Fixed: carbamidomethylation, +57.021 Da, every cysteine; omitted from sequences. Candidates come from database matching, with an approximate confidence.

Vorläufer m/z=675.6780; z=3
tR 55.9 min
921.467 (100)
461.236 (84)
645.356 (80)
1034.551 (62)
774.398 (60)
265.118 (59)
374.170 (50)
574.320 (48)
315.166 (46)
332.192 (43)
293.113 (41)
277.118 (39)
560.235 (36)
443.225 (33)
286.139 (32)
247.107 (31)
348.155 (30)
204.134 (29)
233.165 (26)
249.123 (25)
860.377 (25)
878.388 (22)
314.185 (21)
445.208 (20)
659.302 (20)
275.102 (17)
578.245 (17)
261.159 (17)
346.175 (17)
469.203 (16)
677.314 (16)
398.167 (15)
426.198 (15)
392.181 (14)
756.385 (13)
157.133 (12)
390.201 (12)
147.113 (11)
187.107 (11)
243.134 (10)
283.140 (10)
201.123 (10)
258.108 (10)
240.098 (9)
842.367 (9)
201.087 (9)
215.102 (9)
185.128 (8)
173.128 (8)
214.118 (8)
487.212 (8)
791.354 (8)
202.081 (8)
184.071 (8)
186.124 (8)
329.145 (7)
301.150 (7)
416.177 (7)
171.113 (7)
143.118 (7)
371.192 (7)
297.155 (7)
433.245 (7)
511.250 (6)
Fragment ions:
y1: 147.113
y2: 204.134
y3: 332.192
y4: 461.236
y5: 574.320
y6: 645.356
y7: 774.398
y8: 921.467
y9: 1034.551
b2: 293.113
b3: 392.181
b5: 578.245
b6: 677.314
b7: 791.354
b8: 878.388
y2-H2O: 186.124
y2-NH3: 187.107
y3-H2O: 314.185
y3-NH3: 315.166
y4-H2O: 443.225
y7-H2O: 756.385
b2-H2O: 275.102
b3-H2O: 374.170
b4-H2O: 445.208
b5-H2O: 560.235
b6-H2O: 659.302
b8-H2O: 860.377
a2: 265.118
VA-CO internal: 143.118
AI-CO internal: 157.133
VA internal: 171.113
SI-CO internal: 173.128
NS-H2O internal: 184.071
AI internal: 185.128
EA internal: 201.087
SI internal: 201.123
NS internal: 202.081
VN internal: 214.118
DV internal: 215.102
IF-CO internal: 233.165
EQ-H2O internal: 240.098
IE internal: 243.134
FE-CO internal: 249.123
EQ internal: 258.108
IF internal: 261.159
FE internal: 277.118
VNS-H2O internal: 283.140
VAD internal: 286.139
VNS internal: 301.150
DVN internal: 329.145
FEA internal: 348.155
IEQ internal: 371.192
IFE internal: 390.201
DVNS internal: 416.177
Potential peptides:
1. EYVADVNSIIFEAIEQGK (high)
PTMs: none; Elemental formula: C91H141N21O31; Error: +1.0 ppm; Bond coverage: 15 of 17; Protein match: Adenylosuccinate synthetase (purA, A3DK09); Residues the ladder does not order: E1-Y2, A4-D5

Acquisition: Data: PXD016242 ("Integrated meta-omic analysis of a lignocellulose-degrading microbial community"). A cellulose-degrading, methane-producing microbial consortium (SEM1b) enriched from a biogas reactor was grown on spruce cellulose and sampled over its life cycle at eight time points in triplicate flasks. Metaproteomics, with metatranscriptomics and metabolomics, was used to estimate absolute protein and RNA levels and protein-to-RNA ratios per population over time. Sample details: organism: SEM1b microbial consortium (Ruminiclostridium thermocellum, Coprothermobacter proteolyticus, Methanothermobacter thermautotrophicus and others); material: cells from culture; medium: spruce cellulose medium; time: 13 h. enzyme=trypsin. Instrument and fragmentation method: Q Exactive, HCD.